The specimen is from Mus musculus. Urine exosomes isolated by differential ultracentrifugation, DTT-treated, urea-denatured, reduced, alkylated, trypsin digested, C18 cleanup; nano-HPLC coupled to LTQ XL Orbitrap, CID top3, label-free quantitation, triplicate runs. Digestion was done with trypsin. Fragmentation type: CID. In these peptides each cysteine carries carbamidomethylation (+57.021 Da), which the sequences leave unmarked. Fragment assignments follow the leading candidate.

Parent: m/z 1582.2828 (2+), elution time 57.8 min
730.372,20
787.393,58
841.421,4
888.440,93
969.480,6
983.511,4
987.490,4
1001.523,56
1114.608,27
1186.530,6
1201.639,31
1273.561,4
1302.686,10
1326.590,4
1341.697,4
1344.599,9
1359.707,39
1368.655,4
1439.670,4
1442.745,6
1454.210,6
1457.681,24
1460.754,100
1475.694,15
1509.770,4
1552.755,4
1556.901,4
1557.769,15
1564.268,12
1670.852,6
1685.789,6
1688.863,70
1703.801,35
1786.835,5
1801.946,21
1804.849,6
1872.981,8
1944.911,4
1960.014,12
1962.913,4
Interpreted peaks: y6 730.372 | y7 787.393 | b9-H2O 841.421 | y8 888.440 | b10-H2O 969.480 | y9-H2O 983.511 | b10 987.490 | y9 1001.523 | y10 1114.608 | b12-H2O 1186.530 | y11 1201.639 | b13-H2O 1273.561 | y12 1302.686 | y13-H2O 1341.697 | b14-H2O 1344.599 | y13 1359.707 | y26^2 1368.655 | y14-H2O 1442.745 | b15-H2O 1457.681 | y14 1460.754 | b15 1475.694 | y15-H2O 1557.769 | y16-H2O 1670.852 | b17-H2O 1685.789 | y16 1688.863 | b17 1703.801 | b18-H2O 1786.835 | y17 1801.946 | b18 1804.849 | y18 1872.981 | b20-H2O 1944.911 | y19 1960.014 | b20 1962.913
Leading candidate: VGTGLSLCAQGCSAILDTGTSLITGPSEEIR
Match confidence: very high, 99%
Modifications: only the fixed ones
Calculated mass: 3162.5537 Da
Error: -0.8 ppm
Share of listed intensity explained: 95%
Bonds covered: 15 of 30
Organism: Mus musculus